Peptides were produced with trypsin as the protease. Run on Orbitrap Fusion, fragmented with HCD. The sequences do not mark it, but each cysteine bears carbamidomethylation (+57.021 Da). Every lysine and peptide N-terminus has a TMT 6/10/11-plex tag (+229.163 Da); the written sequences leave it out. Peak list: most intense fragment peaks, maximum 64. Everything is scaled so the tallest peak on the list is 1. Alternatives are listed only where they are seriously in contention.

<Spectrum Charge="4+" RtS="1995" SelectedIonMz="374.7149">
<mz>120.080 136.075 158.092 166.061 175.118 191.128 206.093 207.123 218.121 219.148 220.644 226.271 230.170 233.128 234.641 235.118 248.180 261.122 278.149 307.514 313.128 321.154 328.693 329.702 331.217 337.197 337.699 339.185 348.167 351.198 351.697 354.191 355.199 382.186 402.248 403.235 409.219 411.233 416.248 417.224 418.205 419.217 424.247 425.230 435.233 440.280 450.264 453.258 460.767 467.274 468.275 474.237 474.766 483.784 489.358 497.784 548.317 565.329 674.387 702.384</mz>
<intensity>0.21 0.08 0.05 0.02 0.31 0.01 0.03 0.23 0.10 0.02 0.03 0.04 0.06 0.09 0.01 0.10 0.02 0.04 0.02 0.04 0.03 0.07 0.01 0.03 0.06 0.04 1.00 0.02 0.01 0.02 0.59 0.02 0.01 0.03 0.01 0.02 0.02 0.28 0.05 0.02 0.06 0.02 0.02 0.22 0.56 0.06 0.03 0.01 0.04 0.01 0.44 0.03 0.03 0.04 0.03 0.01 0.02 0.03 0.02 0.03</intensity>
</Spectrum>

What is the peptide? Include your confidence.
  THPHFVIPYR - high, 99%

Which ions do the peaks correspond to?
120.080 → imm. F
136.075 → imm. Y
158.092 → y1-NH3
175.118 → y1
207.123 → int(HP-CO)
218.121 → y3++
230.170 → intact tag
233.128 → int(PY-CO)
234.641 → b2++
235.118 → int(HP)
261.122 → int(PY)
321.154 → y2-NH3
331.217 → b1
351.697 → b4++
382.186 → int(PHF)
417.224 → y3-H2O
418.205 → y3-NH3
425.230 → b5++
435.233 → y3
440.280 → a2
450.264 → b2-H2O
468.275 → b2
474.766 → b6++
548.317 → y4
565.329 → b3
674.387 → a4
702.384 → b4

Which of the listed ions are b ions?
b1, b2, b3, b4, b5 and b6.

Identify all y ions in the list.
y1, y3 and y4.